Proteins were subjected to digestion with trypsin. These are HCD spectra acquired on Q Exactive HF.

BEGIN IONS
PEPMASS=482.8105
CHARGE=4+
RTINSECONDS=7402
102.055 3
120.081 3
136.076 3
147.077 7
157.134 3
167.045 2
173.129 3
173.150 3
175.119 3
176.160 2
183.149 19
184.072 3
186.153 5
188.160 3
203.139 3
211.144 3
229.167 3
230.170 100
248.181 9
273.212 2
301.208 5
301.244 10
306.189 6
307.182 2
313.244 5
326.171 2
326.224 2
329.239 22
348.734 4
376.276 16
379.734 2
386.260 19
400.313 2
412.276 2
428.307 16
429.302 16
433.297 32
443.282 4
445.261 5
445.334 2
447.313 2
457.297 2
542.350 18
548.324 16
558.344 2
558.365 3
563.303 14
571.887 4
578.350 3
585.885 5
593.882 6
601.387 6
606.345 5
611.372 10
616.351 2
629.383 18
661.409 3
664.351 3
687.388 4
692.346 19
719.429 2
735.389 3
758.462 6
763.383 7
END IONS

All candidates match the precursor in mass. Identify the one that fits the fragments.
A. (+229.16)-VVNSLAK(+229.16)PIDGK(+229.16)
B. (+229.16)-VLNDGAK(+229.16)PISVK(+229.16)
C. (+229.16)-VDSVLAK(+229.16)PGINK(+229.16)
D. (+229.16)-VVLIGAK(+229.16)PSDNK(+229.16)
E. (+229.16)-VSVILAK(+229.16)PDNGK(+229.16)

Result: A, (+229.16)-VVNSLAK(+229.16)PIDGK(+229.16). Count the b and y ions that match: 13 for A, 2 for B, 2 for C, 3 for D and 3 for E.

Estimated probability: 0.99
Peak labels: 230.170: whole tag; 301.244: a1; 326.171: int. PID; 329.239: b1; 376.276: y1; 379.734: y5²⁺; 400.313: a2; 428.307: b2; 433.297: y2; 542.350: b3; 548.324: y3; 558.365: y6²⁺; 585.885: b7²⁺; 593.882: y7²⁺; 601.387: a4; 611.372: b4-H2O; 629.383: b4; 661.409: y4; 758.462: y5